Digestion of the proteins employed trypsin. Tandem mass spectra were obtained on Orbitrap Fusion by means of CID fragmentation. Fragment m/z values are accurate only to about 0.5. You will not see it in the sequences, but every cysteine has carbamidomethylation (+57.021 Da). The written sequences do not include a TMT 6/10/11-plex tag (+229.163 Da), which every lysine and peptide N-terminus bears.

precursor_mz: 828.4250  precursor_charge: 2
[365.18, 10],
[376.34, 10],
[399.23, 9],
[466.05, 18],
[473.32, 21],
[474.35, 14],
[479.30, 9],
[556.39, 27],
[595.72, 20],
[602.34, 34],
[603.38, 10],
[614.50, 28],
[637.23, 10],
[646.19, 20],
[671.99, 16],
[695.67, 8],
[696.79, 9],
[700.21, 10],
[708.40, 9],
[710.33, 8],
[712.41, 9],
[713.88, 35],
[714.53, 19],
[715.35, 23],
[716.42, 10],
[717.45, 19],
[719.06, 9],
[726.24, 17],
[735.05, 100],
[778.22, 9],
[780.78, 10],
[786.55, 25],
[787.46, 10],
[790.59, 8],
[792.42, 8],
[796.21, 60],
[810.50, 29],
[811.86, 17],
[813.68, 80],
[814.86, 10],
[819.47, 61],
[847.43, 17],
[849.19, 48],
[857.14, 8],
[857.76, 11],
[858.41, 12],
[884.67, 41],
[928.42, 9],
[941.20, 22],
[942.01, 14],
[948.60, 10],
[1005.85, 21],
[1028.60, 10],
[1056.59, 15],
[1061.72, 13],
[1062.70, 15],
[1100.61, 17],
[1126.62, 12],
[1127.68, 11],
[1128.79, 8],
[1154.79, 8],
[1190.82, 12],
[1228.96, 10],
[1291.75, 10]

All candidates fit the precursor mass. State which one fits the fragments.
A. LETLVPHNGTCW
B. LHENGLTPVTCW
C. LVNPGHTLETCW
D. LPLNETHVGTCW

Best fit: C

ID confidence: high
Fragment matches: 365.18 y2, 466.05 y3, 708.40 y5, 1100.61 y9, 556.39 b3, 710.33 b5, 847.43 b6, 948.60 b7, 1061.72 b8, 1190.82 b9, 1291.75 b10, 928.42 y7-H2O, 819.47 precursor-H2O(2+)